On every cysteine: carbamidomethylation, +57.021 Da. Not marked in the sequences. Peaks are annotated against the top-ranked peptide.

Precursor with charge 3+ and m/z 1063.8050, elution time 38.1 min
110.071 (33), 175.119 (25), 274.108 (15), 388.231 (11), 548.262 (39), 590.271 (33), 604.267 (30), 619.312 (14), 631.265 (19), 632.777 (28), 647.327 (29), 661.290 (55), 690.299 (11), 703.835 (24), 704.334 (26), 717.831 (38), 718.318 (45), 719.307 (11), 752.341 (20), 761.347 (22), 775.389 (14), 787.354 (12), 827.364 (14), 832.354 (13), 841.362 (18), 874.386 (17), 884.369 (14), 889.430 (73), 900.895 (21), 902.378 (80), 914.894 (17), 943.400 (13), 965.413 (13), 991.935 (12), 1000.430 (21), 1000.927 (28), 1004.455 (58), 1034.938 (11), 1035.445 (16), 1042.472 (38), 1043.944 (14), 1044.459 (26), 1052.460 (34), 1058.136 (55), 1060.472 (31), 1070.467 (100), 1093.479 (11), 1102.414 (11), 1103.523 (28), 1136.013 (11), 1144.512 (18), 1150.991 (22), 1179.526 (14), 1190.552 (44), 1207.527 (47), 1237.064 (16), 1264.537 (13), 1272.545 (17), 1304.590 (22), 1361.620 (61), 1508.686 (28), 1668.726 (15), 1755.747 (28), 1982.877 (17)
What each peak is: 110.071 (immonium H) | 175.119 (y1) | 388.231 (y3) | 548.262 (y4) | 604.267 (b11^2) | 631.265 (b5) | 632.777 (b12^2) | 647.327 (y5) | 661.290 (b13^2) | 717.831 (b14^2) | 752.341 (b15-H2O^2) | 761.347 (b15^2) | 775.389 (y6) | 832.354 (b16-H2O^2) | 841.362 (b16^2) | 874.386 (a8) | 884.369 (b8-H2O) | 889.430 (y7) | 902.378 (b8) | 914.894 (b17^2) | 943.400 (b18^2) | 991.935 (y18^2) | 1000.430 (b19^2) | 1000.927 (b19^2+i) | 1004.455 (y8) | 1034.938 (b20-H2O^2) | 1035.445 (b20-H2O^2+i) | 1042.472 (a10) | 1043.944 (b20^2) | 1052.460 (b10-H2O) | 1058.136 (precursor-NH3^3) | 1060.472 (y19^2) | 1070.467 (b10) | 1093.479 (b21^2) | 1103.523 (y9) | 1136.013 (y21-NH3^2) | 1144.512 (y21^2) | 1150.991 (b22^2) | 1179.526 (y22-NH3^2) | 1190.552 (y10) | 1207.527 (b11) | 1264.537 (b12) | 1304.590 (y11) | 1361.620 (y12) | 1508.686 (y13) | 1668.726 (y14) | 1755.747 (y15) | 1982.877 (y18)
First choice: ARECNSPSPAHGGLSCFGNSVDNQVCNVR
How sure: 99%
Mods: only the fixed ones
Formula: C127H201N45O46S3
Calculated monoisotopic mass: 3188.3934 Da
Precursor error: -0.1 ppm
Share of listed intensity explained: 82%
Bonds covered: 20 of 28
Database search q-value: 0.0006
Measured neutral mass: 3188.393 Da

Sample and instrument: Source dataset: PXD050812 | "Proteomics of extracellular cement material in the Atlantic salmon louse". The material is from Lepeophtheirus salmonis. enzyme=trypsin. Instrument used: Orbitrap Eclipse. Fragmentation used: HCD.